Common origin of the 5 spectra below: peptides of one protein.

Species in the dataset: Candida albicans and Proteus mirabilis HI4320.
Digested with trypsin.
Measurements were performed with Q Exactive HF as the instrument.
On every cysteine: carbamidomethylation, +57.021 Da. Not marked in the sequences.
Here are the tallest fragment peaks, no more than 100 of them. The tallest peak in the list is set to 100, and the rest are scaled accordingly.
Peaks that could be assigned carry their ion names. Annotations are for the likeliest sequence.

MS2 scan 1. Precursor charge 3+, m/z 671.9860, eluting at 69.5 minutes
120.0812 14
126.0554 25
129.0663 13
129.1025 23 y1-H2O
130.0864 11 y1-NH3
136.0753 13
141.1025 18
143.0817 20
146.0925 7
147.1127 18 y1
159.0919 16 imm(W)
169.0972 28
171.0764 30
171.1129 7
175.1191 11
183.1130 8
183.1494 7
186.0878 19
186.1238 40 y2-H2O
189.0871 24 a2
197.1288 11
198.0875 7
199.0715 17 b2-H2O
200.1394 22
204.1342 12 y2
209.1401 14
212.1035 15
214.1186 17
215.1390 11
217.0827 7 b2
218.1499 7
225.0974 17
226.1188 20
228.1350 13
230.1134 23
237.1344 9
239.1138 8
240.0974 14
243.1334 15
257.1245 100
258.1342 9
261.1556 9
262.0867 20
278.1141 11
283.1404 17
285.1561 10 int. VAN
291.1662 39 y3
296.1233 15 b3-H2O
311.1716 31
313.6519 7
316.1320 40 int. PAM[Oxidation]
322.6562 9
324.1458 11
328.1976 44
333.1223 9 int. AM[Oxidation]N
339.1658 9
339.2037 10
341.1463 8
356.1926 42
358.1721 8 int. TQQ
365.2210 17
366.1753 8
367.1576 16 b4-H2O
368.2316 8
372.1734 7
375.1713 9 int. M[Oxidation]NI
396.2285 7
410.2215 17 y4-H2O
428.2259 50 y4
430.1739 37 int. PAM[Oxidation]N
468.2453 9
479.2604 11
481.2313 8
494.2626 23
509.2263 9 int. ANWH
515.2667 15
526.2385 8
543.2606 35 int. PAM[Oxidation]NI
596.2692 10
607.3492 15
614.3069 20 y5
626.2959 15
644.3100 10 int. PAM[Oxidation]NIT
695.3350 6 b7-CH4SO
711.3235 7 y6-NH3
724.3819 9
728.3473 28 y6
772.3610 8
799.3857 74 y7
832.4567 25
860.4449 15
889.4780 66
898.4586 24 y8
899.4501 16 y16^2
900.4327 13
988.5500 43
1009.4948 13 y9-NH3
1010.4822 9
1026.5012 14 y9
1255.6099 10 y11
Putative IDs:
1. ESPAM[Oxidation]NITQQVANWHSGK (confidence 0.99)
Probable co-eluting peptide: AANVVGPQIEFAK [z=2] - b2 143.0817, y2 218.1499, b3 257.1245, b4 356.1926, y3 365.2210, y4 494.2626, y5 607.3492, y7 832.4567, y8 889.4780, y9 988.5500

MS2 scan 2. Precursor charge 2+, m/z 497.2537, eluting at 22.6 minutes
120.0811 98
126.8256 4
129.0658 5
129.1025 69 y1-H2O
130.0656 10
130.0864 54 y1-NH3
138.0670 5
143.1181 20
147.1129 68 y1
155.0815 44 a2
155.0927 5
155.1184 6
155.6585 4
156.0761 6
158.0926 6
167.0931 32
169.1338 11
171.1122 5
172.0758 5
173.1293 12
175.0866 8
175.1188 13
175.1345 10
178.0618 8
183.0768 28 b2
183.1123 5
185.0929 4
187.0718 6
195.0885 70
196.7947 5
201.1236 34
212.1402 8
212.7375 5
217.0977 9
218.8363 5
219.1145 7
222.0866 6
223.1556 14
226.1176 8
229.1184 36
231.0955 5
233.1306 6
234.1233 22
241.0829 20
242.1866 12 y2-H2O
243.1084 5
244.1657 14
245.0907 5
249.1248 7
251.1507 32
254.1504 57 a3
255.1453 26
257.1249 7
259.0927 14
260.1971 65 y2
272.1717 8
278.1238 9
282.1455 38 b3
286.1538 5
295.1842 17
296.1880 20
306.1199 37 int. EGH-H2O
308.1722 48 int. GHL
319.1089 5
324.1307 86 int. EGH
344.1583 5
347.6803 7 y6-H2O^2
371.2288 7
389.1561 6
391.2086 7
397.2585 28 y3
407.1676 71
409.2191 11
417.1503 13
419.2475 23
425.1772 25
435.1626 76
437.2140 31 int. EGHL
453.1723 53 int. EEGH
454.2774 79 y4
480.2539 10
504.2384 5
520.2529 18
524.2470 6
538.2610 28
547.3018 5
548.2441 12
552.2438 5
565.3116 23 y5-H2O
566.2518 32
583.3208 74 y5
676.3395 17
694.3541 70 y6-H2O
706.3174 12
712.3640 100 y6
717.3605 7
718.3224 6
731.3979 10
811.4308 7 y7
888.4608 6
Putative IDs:
1. [Gln->pyro-Glu]-QAVEEGHLK (confidence 0.99)

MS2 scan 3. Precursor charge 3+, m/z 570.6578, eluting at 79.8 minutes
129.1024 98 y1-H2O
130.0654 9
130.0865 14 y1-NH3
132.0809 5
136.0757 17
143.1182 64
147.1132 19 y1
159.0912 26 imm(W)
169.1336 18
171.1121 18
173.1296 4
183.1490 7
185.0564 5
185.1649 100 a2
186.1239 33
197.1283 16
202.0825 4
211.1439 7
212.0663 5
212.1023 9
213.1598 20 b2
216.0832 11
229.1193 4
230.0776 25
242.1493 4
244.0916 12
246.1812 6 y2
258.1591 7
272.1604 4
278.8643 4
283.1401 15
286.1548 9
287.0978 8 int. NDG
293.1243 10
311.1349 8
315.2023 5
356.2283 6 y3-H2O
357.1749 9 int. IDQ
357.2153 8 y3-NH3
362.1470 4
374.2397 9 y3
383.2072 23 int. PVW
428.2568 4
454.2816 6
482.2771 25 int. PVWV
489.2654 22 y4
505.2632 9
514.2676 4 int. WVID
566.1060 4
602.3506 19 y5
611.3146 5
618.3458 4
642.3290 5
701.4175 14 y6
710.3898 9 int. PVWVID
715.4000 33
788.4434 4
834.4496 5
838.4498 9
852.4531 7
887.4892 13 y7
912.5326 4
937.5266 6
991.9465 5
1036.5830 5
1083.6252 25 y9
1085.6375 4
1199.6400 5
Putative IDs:
1. LVNDGKPVWVIDQVK (confidence 0.99)
Probable co-eluting peptide: GIATGLYAIHPLTQEK [z=3] - b2 171.1121, b3 242.1493, y4 505.2632, y5 618.3458, y6 715.4000, y7 852.4531, y9 1036.5830, y10 1199.6400

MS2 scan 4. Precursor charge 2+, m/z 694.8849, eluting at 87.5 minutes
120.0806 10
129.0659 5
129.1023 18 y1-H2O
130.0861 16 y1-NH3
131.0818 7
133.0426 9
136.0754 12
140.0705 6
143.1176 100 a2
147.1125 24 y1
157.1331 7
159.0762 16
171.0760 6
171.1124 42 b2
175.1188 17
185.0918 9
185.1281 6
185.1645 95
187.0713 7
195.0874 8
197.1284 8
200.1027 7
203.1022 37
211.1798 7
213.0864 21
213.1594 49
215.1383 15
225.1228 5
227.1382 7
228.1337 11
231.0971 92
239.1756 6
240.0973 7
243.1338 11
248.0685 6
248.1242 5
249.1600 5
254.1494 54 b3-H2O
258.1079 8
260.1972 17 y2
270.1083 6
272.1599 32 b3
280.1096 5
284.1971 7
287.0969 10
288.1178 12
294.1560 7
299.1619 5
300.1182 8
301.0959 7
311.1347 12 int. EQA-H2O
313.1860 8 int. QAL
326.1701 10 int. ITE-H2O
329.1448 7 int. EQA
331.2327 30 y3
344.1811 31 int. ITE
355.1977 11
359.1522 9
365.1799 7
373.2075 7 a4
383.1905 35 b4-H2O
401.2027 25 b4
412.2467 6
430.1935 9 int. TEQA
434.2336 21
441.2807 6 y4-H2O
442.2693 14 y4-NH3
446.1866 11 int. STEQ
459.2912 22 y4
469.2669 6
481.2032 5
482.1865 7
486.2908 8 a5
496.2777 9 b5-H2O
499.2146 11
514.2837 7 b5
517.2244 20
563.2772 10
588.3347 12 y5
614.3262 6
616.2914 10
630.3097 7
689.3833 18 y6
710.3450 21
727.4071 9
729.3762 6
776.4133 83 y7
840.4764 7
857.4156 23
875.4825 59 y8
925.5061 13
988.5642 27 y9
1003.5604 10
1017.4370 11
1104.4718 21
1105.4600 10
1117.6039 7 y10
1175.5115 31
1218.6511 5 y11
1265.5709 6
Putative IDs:
1. GITELVSTEQALK (confidence 0.99)
Probable co-eluting peptide: VIASCFFEASTR [z=2] - y1 175.1188, b2 213.1594, b3 284.1971, y4 434.2336, y5 563.2772, y6 710.3450, y7 857.4156, y8 1017.4370, y9 1104.4718, y10 1175.5115

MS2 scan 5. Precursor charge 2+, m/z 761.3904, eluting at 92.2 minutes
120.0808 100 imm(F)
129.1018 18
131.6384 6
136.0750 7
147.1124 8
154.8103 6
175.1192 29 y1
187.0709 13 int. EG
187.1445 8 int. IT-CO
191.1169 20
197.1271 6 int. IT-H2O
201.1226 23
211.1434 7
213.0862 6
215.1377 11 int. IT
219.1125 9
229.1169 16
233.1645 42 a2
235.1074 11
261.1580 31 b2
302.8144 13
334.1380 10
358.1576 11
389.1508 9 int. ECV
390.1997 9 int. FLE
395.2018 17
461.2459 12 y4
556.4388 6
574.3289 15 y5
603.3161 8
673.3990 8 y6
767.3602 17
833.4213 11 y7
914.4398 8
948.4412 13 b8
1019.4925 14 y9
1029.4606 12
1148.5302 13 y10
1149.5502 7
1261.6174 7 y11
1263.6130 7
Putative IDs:
1. IFLEGECVITNAR (confidence 0.99)

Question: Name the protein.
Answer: UDP-N-acetyl-D-mannosamine dehydrogenase (rffD, B4F1W0, Proteus mirabilis).

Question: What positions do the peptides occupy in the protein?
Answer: QAVEEGHLK (60-68), IFLEGECVITNAR (194-206), LVNDGKPVWVIDQVK (290-304), ESPAMNITQQVANWHSGK (339-356), GITELVSTEQALK (373-385).

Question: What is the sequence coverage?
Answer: 68 of 420 amino acid residues (16%).